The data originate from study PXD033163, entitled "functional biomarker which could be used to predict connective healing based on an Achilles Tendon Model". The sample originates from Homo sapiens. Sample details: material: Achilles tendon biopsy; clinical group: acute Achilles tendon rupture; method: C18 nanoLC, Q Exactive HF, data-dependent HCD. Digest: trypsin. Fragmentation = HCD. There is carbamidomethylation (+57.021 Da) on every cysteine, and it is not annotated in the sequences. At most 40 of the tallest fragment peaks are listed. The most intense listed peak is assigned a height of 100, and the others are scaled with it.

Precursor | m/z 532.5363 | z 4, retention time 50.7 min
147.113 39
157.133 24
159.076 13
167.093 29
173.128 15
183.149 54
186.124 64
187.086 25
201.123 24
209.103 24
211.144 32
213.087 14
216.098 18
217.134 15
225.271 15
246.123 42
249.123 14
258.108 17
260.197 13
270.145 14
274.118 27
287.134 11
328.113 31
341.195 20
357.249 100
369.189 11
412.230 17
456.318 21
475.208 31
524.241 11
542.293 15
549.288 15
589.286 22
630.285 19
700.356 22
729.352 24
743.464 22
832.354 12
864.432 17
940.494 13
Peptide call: GRTCPKPDDLPFSTVVPLK (0.90)
Modifications: only the fixed ones
Calculated mass: 2126.1194 Da
Mass error: -1.6 ppm
Explained intensity: 29%
Backbone bonds with an ion: 7 of 18
Source protein: Beta-2-glycoprotein 1 (APOH, P02749)
Taxon: Homo sapiens
Fragment ions:
- y1, 147.113
- y2, 260.197
- int(PDD), 328.113
- y3, 357.249
- y4, 456.318
- b4, 475.208
- b6, 700.356
- y7, 743.464